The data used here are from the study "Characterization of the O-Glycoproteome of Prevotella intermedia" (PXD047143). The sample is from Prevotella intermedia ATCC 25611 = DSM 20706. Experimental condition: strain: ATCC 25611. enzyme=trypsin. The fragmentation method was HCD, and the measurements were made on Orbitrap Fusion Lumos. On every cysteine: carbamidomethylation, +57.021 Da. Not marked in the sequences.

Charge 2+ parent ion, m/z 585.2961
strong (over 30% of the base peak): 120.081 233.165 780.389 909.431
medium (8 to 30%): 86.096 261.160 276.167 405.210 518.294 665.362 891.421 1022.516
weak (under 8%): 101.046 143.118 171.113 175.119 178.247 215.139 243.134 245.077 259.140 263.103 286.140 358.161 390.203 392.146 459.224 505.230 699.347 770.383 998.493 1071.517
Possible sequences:
1) FLEDFLETR: 99%
Mods: none
Molecular formula: C54H80N12O17
Backbone bonds with an ion: 8 of 8
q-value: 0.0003
Fragment ions: 175.119 y1, 276.167 y2, 405.210 y3, 518.294 y4, 665.362 y5, 780.389 y6, 909.431 y7, 1022.516 y8, 261.160 b2, 390.203 b3, 505.230 b4, 259.140 y2-17, 891.421 y7-18, 233.165 a2, 215.139 int LE-28, 243.134 int LE, 245.077 int ED, 263.103 int DF, 358.161 int LED, 392.146 int EDF, 86.096 imm L/I, 120.081 imm F